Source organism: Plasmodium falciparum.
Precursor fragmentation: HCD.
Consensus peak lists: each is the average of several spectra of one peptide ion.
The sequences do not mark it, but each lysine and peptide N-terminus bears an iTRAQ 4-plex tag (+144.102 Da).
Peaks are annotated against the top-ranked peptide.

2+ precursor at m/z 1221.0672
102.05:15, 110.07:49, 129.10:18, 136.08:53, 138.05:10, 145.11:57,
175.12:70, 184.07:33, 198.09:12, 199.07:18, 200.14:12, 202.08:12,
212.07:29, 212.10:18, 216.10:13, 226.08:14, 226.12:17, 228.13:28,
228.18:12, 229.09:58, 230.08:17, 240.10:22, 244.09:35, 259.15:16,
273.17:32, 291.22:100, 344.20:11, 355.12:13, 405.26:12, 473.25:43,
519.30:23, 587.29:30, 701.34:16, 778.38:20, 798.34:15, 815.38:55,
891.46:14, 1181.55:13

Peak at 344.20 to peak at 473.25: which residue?
Here the gap is 129.05, a match for glutamate (E) with its residue mass of 129.04.

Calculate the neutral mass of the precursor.
A neutral mass of 2440.120 Da follows from (m/z − 1.00728) × 2.

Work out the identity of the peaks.
- y_1 +R, 175.12
- y_6, 778.38
- y_7 +I, 891.46
- b_1 +Q, 273.17
- b_2 +A, 344.20
- b_3 +E, 473.25
- b_4 +N, 587.29
- b_5 +N, 701.34
- b_6 +N, 815.38
- b_6-17, 798.34
- Imm-E, 102.05
- Imm-Y, 136.08
- intact tag, 145.11

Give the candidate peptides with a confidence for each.
QAENNNPM[Oxidation]DNVYINNIFDR
Certainty: near certain, 99%

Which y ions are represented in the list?
y1, y6 and y7.

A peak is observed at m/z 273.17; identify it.
m/z 273.17, ion b_1, the first residue (Q), charge 1+.

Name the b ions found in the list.
b1, b2, b3, b4, b5 and b6.